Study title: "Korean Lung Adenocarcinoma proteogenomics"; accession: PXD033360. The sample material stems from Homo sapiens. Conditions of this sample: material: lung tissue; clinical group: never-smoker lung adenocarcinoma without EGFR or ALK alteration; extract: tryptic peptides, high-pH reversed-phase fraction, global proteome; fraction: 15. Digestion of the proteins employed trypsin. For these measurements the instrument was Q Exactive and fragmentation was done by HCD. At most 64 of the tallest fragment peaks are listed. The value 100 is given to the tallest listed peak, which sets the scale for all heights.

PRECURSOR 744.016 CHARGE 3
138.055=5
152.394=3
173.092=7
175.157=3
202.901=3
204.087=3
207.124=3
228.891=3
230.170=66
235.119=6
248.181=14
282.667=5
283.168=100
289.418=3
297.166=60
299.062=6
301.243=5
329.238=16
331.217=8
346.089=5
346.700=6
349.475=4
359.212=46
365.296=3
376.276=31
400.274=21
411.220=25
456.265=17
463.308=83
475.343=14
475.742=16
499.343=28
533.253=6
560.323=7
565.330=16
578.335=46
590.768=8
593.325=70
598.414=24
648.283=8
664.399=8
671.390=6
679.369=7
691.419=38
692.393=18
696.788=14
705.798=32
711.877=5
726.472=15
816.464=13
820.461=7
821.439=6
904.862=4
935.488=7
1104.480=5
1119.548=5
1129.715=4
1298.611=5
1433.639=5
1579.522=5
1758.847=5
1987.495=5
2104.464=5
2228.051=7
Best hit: (+229.16)-EPHVEEDDDDELDSK(+229.16) (99%)
Theoretical neutral mass: 2229.0327 Da
Protein match: Rho GDP-dissociation inhibitor 2 (ARHGDIB, P52566)
Location: 7-21
Organism: Homo sapiens
Measured neutral mass: 2229.026 Da
Fragment ions: 463.31 = y2; 593.33 = b3; 230.17 = intact tag; 297.17 = b3²⁺; 359.21 = b1; 578.34 = y3; 691.42 = y4; 705.80 = b10²⁺; 376.28 = y1; 411.22 = b5²⁺; 692.39 = b4; 456.27 = b2; 475.74 = b6²⁺; 565.33 = a3; 696.79 = b10-H2O²⁺; 648.28 = b9²⁺; 331.22 = a1; 664.40 = a4; 590.77 = b8²⁺; 935.49 = y6; 820.46 = y5; 560.32 = y3-H2O; 235.12 = int(PH); 533.25 = b7²⁺; 346.70 = b4²⁺; 821.44 = b5; 346.09 = int(DDD); 207.12 = int(PH-CO)